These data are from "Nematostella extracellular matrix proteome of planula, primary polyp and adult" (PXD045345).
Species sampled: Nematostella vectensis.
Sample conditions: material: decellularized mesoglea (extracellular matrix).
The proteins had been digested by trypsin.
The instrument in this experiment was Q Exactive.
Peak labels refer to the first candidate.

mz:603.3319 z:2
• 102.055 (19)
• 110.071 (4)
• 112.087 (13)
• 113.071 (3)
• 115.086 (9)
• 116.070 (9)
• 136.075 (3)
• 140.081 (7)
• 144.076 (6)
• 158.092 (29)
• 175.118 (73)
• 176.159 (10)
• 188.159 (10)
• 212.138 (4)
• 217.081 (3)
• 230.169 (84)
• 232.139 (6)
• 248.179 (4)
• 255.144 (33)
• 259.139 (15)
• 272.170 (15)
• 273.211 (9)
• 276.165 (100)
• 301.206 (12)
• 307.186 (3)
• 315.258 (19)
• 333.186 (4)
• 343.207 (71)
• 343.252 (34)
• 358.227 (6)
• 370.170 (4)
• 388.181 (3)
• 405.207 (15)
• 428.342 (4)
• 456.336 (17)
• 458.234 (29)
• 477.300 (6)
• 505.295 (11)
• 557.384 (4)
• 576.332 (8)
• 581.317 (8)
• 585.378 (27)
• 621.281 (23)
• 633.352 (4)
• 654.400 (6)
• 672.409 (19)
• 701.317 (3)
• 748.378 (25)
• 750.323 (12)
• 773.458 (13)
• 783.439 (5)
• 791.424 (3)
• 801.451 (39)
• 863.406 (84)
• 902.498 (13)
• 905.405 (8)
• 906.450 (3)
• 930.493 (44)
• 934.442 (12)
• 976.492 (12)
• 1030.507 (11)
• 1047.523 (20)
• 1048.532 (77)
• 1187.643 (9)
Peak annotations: 276.165 -> y2, 230.169 -> tag ion, 863.406 -> y7, 175.118 -> y1, 930.493 -> b6, 801.451 -> b5, 343.252 -> b1, 158.092 -> y1-NH3, 585.378 -> b3, 621.281 -> y5, 315.258 -> a1, 102.055 -> imm. E, 672.409 -> b4, 456.336 -> b2, 259.139 -> y2-NH3, 405.207 -> y3, 902.498 -> a6, 773.458 -> a5, 112.087 -> imm. R-NH3, 750.323 -> y6, 654.400 -> b4-H2O, 783.439 -> b5-H2O, 428.342 -> a2, 557.384 -> a3, 388.181 -> y3-NH3, 217.081 -> int(ES)
First choice: [TMT6plex]-LLESEETR
How sure: very high, 99%
Modified residues: a TMT 6/10/11-plex tag on the N-terminus; Formula: C48[13C]4H89N12[15N]O19; Theoretical neutral mass: 1204.6502 Da; Precursor error: -0.8 ppm; Intensity explained: 60%; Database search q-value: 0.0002; Organism: Nematostella vectensis